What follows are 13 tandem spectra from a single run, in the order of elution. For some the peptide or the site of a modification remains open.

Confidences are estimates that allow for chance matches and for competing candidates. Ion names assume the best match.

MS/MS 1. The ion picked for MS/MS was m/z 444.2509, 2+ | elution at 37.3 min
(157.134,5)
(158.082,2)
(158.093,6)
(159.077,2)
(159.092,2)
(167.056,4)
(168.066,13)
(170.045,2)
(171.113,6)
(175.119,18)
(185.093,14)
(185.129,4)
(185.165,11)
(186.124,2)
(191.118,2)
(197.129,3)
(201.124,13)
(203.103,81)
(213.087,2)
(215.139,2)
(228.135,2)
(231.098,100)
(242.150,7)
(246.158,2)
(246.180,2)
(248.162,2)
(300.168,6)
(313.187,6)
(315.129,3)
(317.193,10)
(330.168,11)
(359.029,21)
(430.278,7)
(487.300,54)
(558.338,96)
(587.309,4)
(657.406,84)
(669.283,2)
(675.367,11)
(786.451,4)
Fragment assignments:
ion	m/z
y1 +R	175.119
y2 +A	246.158
y3 +A	317.193
y4 +L	430.278
y5 +G	487.300
y6 +A	558.338
y7 +V	657.406
y8 +E	786.451
b2 +TE	231.098
b3 +V	330.168
y1-NH3	158.093
y3-NH3	300.168
b2-H2O	213.087
a2	203.103
int(LA-CO)	157.134
int(VA)	171.113
int(LA)	185.129
int(VAG)	228.135
int(AGL)	242.150
int(AGLA)	313.187
Best hit: TEVAGLAAR - secure
PTMs: none
Bonds covered: 8 of 8

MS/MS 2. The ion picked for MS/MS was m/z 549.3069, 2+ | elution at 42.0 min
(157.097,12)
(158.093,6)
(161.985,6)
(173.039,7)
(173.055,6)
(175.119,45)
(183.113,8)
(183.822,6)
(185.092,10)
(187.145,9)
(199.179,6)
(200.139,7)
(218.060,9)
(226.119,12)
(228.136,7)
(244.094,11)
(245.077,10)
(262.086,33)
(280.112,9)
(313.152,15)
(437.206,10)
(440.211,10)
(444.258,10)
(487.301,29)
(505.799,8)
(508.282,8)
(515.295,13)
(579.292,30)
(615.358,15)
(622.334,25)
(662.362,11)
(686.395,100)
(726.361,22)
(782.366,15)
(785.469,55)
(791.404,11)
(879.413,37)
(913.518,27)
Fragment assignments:
ion	m/z
y1 +R	175.119
y4 +ALQ	487.301
y5 +Q	615.358
y6 +A	686.395
y7 +V	785.469
y8 +Q	913.518
y9(2+) +P	505.799
b2 +SP	185.092
b3 +Q	313.152
y1-NH3	158.093
a2	157.097
int(QV-CO)	200.139
int(PQ)	226.119
int(QV)	228.136
Best hit: SPQVAQALQR - secure
PTMs: none
Bonds covered: 7 of 9

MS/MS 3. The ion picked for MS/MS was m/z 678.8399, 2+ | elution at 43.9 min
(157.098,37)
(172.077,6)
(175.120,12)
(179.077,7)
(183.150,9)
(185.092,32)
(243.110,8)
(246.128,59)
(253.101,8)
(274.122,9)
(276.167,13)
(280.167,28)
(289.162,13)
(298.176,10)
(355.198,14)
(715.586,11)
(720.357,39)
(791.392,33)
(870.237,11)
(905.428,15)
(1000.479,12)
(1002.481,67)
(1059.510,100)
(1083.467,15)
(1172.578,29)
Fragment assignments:
ion	m/z
y1 +R	175.120
y2 +T	276.167
y6	720.357
y7 +A	791.392
y8 +N	905.428
y9 +P	1002.481
y10 +G	1059.510
y11 +L	1172.578
b2 +SP	185.092
b3 +L	298.176
b4 +G	355.198
b3-H2O	280.167
a2	157.098
Best hit: SPLGPNASVEETR - secure
PTMs: none
Bonds covered: 8 of 12

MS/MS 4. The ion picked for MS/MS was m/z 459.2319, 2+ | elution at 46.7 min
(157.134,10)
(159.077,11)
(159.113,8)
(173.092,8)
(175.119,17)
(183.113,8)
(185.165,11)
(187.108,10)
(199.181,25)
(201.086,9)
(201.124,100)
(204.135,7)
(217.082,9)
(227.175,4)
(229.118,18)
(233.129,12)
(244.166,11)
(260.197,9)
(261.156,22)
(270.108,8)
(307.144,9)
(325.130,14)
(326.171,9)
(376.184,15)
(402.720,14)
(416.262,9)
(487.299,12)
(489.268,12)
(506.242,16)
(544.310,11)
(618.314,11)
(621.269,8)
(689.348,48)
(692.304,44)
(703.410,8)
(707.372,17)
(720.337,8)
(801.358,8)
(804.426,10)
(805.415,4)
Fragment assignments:
ion	m/z
y2 +GK	204.135
y3 +G	261.156
y4 +D	376.184
y5 +L	489.268
y6 +E	618.314
y7 +A	689.348
b2 +DI	229.118
y2-NH3	187.108
a2	201.124
int(AE-CO)	173.092
int(AE)	201.086
Best hit: DIAELDGGK - secure
PTMs: none
Bonds covered: 6 of 8

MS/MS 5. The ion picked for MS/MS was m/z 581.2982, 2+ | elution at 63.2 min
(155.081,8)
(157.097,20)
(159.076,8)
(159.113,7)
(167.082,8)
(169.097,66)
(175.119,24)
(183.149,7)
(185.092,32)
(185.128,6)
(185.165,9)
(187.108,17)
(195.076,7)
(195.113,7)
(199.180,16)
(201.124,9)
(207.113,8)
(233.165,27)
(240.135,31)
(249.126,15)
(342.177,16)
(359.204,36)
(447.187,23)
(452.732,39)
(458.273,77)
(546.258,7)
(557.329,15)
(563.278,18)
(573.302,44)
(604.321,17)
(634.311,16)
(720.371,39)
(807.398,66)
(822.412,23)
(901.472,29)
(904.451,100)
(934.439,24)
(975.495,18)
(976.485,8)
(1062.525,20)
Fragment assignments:
ion	m/z
y1 +R	175.119
y3 +PS	359.204
y4 +V	458.273
y5 +D	573.302
y6 +F	720.371
y7 +S	807.398
y8 +P	904.451
y8(2+)	452.732
y9 +A	975.495
y10 +S	1062.525
b2 +VS	187.108
y3-NH3	342.177
b2-H2O	169.097
b3-H2O	240.135
a2	159.113
int(PS-CO)	157.097
int(SA)	159.076
int(PS-H2O)	167.082
int(PS)	185.092
int(PSFD)	447.187
int(PSFDV)	546.258
Best hit: VSAPSFDVPSR - secure
PTMs: none
Bonds covered: 9 of 10

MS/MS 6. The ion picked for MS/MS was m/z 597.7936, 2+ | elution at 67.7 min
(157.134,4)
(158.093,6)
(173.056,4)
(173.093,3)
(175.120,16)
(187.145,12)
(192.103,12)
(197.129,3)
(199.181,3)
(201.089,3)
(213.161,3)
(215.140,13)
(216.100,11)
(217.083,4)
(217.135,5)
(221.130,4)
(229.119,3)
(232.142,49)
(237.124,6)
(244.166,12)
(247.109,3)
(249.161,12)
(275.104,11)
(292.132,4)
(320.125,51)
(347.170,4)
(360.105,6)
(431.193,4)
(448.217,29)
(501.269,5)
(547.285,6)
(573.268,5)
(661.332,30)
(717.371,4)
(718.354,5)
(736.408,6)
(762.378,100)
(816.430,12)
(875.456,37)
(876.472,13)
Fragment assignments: none made
Best hit: unassigned

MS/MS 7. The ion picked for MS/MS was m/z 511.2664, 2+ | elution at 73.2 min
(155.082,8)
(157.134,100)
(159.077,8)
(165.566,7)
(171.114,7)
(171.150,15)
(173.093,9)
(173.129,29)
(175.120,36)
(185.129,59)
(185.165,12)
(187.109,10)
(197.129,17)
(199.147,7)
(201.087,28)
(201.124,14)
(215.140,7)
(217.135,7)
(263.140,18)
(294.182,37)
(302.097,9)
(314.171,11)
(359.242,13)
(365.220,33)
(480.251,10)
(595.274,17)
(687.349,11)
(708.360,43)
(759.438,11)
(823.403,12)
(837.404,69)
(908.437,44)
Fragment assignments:
ion	m/z
y2 +FK	294.182
y3 +A	365.220
y4 +D	480.251
y5 +D	595.274
y6 +L	708.360
y7 +E	837.404
y8 +A	908.437
b2 +LA	185.129
b3 +E	314.171
a2	157.134
int(AE-CO)	173.093
int(AE)	201.087
int(DDA)	302.097
Best hit: LAELDDAFK - secure
PTMs: none
Bonds covered: 7 of 8

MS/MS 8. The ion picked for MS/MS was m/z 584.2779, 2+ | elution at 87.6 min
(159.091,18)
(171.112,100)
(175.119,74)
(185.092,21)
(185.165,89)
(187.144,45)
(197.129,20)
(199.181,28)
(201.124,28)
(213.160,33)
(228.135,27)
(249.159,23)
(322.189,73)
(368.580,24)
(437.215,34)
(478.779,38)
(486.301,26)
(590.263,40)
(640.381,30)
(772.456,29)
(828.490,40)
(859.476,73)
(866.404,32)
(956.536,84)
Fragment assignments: none made
Best hit: unidentified

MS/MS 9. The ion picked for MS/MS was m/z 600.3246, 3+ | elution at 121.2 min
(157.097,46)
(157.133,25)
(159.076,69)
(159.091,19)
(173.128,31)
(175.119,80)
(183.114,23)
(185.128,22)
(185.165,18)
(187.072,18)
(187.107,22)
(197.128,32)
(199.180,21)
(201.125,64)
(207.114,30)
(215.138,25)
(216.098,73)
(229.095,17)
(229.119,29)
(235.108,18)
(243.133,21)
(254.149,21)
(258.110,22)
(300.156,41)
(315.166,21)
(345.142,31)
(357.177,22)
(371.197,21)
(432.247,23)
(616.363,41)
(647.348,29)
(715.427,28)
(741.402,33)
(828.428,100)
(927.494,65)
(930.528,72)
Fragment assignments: none made
Best hit: unidentified

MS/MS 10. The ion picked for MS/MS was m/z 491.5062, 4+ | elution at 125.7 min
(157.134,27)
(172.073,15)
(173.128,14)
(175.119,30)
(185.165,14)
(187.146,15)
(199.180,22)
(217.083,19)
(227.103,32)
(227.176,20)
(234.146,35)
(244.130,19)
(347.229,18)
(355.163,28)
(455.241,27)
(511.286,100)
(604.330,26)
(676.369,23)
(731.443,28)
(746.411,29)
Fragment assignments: none made
Best hit: unassigned

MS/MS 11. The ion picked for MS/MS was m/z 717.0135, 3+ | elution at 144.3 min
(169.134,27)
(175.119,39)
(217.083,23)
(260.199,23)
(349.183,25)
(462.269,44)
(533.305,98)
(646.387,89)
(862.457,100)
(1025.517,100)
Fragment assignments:
ion	m/z
y1 +R	175.119
y3 +SS	349.183
y4 +I	462.269
y5 +A	533.305
y6 +L	646.387
y8 +SE	862.457
y9 +Y	1025.517
int(SE)	217.083
Best hit: M[+15.9949]FLNDLNM[+15.9949]LYSELAISSR - probable
PTMs: oxidation on M1 and oxidation on M8
Bonds covered: 7 of 17

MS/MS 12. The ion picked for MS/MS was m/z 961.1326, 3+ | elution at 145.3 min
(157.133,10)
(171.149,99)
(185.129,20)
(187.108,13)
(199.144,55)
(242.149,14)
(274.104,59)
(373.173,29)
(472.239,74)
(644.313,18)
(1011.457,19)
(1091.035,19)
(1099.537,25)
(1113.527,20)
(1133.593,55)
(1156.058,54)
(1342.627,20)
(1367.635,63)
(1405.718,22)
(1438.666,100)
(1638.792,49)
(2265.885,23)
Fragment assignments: none made
Best hit: unassigned

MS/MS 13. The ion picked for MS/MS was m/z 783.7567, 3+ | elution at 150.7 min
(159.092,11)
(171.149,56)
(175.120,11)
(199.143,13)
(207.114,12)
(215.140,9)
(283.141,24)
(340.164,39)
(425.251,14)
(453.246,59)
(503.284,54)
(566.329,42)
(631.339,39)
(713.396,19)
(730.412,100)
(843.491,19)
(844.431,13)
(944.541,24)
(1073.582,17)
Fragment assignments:
ion	m/z
y4	503.284
y5 +Q	631.339
y6 +V	730.412
y7 +I	843.491
y8 +T	944.541
y9 +E	1073.582
b2 +VV	199.143
a2	171.149
int(TI)	215.140
int(PGQ)	283.141
int(PGQG)	340.164
int(PGQGI)	453.246
int(PGQGII)	566.329
Best hit: VVPGQGIIFMSFETIVQNLEK - probable
PTMs: none
Bonds covered: 7 of 20

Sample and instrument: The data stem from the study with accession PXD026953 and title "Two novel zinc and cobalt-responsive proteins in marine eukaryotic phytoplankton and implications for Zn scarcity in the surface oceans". For digestion, trypsin was used. What were the spectra measured on? Q Exactive.